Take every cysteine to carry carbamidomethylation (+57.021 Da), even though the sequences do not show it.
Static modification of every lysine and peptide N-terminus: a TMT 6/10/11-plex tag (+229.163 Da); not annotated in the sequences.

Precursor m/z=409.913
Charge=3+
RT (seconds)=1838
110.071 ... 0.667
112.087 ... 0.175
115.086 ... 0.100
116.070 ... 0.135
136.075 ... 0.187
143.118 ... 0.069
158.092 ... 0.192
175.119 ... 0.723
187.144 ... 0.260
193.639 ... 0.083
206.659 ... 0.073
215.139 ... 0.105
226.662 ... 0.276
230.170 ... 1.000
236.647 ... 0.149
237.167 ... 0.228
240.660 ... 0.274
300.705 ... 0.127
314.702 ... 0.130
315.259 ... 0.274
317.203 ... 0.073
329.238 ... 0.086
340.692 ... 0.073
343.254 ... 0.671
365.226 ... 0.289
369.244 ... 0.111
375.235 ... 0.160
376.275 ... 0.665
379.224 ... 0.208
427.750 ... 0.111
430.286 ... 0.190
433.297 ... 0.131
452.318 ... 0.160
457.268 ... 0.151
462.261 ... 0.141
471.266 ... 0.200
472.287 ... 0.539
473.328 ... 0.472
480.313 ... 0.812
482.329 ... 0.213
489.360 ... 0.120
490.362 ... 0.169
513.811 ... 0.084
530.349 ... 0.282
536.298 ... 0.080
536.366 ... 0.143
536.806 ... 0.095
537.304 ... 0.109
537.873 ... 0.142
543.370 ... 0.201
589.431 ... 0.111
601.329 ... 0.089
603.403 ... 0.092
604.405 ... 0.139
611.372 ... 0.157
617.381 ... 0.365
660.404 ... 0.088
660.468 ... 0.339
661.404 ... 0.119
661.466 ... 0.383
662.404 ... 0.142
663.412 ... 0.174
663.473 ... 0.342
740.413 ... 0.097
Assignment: IHMSGPK
Assignment confidence: 0.99
Mods: only the fixed ones
Molecular formula: C49[13C]8H96N12[15N]2O13S
Neutral mass: 1226.717 Da
Annotation:
376.275: y1 +K
473.328: y2 +P
237.167: y2^2
530.349: y3 +G
617.381: y4 +S
343.254: b1 +I
480.313: b2 +H
240.660: b2^2
340.692: b4-18^2
315.259: a1
452.318: a2
110.071: imm H
230.170: whole tag

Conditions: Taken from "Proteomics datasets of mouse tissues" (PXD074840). This one is from Mus musculus. Enzyme used for proteolysis: trypsin. Tandem mass spectra were obtained on Orbitrap Exploris 240 by means of HCD fragmentation.